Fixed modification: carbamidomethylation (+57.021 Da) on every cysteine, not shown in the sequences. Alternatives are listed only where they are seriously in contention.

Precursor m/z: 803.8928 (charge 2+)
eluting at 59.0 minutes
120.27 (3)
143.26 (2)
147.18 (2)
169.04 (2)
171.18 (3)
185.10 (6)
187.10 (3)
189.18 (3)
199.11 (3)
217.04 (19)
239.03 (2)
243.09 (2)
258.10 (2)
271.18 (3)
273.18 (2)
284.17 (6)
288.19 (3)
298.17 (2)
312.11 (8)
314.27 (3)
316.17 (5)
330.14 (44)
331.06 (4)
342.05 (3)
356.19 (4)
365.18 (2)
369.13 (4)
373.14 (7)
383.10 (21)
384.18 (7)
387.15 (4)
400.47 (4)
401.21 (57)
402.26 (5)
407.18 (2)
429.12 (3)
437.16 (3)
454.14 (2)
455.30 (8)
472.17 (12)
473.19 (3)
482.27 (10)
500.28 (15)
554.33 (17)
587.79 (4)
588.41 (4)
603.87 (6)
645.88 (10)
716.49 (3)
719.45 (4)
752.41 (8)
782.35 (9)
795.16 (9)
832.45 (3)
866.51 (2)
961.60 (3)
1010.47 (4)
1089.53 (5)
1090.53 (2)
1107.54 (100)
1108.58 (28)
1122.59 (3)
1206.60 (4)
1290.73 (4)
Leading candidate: SELAVPGSNPTFMEK (prob. 99%)
Molecular formula: C70H111N17O24S; Calculated monoisotopic mass: 1605.7709 Da; Error: +0.1 ppm; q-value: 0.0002; Protein: CoA ester lyase (mclA, P71503); Residues: 16-30; Taxon: Methylorubrum extorquens; Observed mass: 1605.771 Da
Annotated peaks: 1107.54 -> y10, 401.21 -> b4, 330.14 -> b3, 1108.58 -> y10 isotope, 383.10 -> b4-H2O, 217.04 -> b2, 554.33 -> y4, 500.28 -> b5, 472.17 -> a5, 482.27 -> b5-H2O, 795.16 -> parent-H2O 2+, 312.11 -> b3-H2O, 752.41 -> y6, 373.14 -> a4, 603.87 -> y11 2+, 402.26 -> b4 isotope, 1089.53 -> y10-H2O, 1206.60 -> y11, 1010.47 -> y9, 199.11 -> b2-H2O, 189.18 -> a2, 147.18 -> y1, 258.10 -> y2-H2O, 866.51 -> y7, 407.18 -> y3

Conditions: The specimen is from Methylorubrum extorquens PA1. Sample details: strain: PA1; material: bacterial cells. The enzyme used for digestion was trypsin. Fragmentation: HCD; instrument: Orbitrap Fusion. MS2 resolution: low (0.5 m/z tolerance).